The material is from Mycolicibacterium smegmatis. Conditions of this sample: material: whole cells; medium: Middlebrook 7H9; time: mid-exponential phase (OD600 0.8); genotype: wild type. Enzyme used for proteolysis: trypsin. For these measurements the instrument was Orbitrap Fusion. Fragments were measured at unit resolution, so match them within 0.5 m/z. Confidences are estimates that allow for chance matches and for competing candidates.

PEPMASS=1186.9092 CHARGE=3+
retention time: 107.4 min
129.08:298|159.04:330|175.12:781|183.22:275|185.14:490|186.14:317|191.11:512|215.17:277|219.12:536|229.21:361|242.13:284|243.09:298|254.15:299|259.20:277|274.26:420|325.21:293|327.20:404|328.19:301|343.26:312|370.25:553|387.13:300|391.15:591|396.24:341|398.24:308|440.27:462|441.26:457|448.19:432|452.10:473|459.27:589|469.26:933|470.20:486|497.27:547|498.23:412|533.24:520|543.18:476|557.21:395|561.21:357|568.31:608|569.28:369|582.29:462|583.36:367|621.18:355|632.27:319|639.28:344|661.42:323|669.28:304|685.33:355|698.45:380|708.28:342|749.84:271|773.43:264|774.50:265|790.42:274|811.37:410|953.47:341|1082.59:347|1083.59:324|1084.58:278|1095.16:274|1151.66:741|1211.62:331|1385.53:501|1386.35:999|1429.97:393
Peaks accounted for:
159.04 → Imm-W
175.12 → y1
191.11 → a2
219.12 → b2
391.15 → b4
448.19 → b5
561.21 → b6
632.27 → b7
661.42 → y5
773.43 → y6-NH3
790.42 → y6 or b9
953.47 → y7
1082.59 → y8
1385.53 → y23++ or b26++
Top hit: M[+15.9949]AGDGLAASPSANVLIEESIYGWKEYELELMR
Estimated probability: 90%
Calculated mass: 3557.7058 Da | Error: -0.0 ppm | Protein match: Carbamoyl phosphate synthase large chain (carB, A0QWS5) | Location: 196-227 | Neutral mass: 3557.706 Da | Order taken from the database: M1-A2, G3-D4, A8-K24, Y26-E27, L28-M31